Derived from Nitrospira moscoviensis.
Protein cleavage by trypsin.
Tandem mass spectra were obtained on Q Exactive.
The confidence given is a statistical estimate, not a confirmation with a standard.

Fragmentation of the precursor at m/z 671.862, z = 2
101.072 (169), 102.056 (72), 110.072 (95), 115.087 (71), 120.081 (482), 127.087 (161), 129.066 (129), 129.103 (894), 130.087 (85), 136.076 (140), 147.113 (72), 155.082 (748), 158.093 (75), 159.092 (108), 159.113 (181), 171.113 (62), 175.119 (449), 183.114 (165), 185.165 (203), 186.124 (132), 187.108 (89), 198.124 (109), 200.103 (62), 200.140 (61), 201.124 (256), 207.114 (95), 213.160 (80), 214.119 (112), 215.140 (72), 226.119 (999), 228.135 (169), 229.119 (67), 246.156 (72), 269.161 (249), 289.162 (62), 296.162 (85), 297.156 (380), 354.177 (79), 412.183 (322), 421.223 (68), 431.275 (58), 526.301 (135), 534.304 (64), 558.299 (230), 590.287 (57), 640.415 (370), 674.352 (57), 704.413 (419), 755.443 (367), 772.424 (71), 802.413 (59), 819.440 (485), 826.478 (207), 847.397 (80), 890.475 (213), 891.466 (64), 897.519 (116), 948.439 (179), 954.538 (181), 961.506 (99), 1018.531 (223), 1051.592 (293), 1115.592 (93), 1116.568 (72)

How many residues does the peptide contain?
14 residues long.

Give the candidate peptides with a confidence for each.
  GAVPGAAN(deam)GLIM(ox)VR: 99%

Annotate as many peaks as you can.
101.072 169 a2
102.056 72 unassigned
110.072 95 unassigned
115.087 71 unassigned
120.081 482 unassigned
127.087 161 unassigned
129.066 129 b2
129.103 894 unassigned
130.087 85 unassigned
136.076 140 unassigned
147.113 72 unassigned
155.082 748 unassigned
158.093 75 y1-17
159.092 108 unassigned
159.113 181 unassigned
171.113 62 unassigned
175.119 449 y1
183.114 165 unassigned
185.165 203 unassigned
186.124 132 unassigned
187.108 89 unassigned
198.124 109 unassigned
200.103 62 int(GAA)
200.140 61 a3
201.124 256 unassigned
207.114 95 unassigned
213.160 80 unassigned
214.119 112 unassigned
215.140 72 unassigned
226.119 999 int(PGA)
228.135 169 b3
229.119 67 unassigned
246.156 72 unassigned
269.161 249 unassigned
289.162 62 unassigned
296.162 85 unassigned
297.156 380 int(PGAA)
354.177 79 unassigned
412.183 322 int(PGAAN(deam))
421.223 68 y3
431.275 58 unassigned
526.301 135 y11-64(2+)
534.304 64 y4
558.299 230 y11(2+)
590.287 57 unassigned
640.415 370 y6-64
674.352 57 unassigned
704.413 419 y6
755.443 367 y7-64
772.424 71 unassigned
802.413 59 y7-17
819.440 485 y7
826.478 207 y8-64
847.397 80 unassigned
890.475 213 y8
891.466 64 unassigned
897.519 116 y9-64
948.439 179 unassigned
954.538 181 y10-64
961.506 99 y9
1018.531 223 y10
1051.592 293 y11-64
1115.592 93 y11
1116.568 72 unassigned

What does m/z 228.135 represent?
m/z 228.135 is assigned as b3, that is, the first 3 residues (GAV), charge 1+.

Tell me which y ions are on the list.
y1, y3, y4, y6, y7, y8, y9, y10 and y11.

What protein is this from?
Large ribosomal subunit protein uL3 (rplC, A0A0K2G9U3), residues 188 to 201.

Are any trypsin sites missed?
None.